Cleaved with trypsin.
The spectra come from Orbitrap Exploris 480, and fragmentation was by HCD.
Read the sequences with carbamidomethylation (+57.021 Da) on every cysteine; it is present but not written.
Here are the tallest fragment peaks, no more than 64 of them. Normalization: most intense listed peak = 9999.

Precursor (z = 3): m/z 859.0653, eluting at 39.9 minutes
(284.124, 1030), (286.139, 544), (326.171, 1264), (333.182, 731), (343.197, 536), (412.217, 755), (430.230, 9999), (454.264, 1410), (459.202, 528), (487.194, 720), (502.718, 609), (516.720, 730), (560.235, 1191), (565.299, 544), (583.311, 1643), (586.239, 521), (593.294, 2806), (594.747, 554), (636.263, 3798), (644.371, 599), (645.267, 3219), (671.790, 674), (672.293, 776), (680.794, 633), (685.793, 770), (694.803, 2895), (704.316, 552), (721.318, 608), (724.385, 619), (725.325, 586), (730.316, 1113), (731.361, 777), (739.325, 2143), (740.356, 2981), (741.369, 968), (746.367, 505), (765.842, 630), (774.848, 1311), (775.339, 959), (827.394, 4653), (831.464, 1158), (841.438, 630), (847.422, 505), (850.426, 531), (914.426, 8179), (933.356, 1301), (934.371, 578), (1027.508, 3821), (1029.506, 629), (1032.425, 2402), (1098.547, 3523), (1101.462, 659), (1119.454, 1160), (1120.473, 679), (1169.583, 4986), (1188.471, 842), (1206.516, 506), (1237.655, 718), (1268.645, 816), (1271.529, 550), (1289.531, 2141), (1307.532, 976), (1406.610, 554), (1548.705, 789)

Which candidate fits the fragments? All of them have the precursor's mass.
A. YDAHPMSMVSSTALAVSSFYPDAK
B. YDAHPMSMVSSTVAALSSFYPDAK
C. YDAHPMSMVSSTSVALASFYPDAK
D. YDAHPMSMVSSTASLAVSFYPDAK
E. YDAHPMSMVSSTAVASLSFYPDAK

B (YDAHPMSMVSSTVAALSSFYPDAK).

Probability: 0.99
Annotation: 284.124 internal PDA; 333.182 y3; 343.197 internal TVAA; 412.217 y4-H2O; 430.230 y4; 459.202 a4; 487.194 b4; 516.720 b9 2+; 560.235 b10 2+; 593.294 y5; 594.747 b11-H2O 2+; 645.267 b12-H2O 2+; 694.803 b13-H2O 2+; 730.316 b14-H2O 2+; 739.325 b14 2+; 740.356 y6; 765.842 b15-H2O 2+; 774.848 b15 2+; 827.394 y7; 914.426 y8; 933.356 b8; 1027.508 y9; 1032.425 b9; 1098.547 y10; 1101.462 b10-H2O; 1119.454 b10; 1169.583 y11; 1188.471 b11-H2O; 1268.645 y12; 1289.531 b12-H2O; 1307.532 b12; 1406.610 b13; 1548.705 b15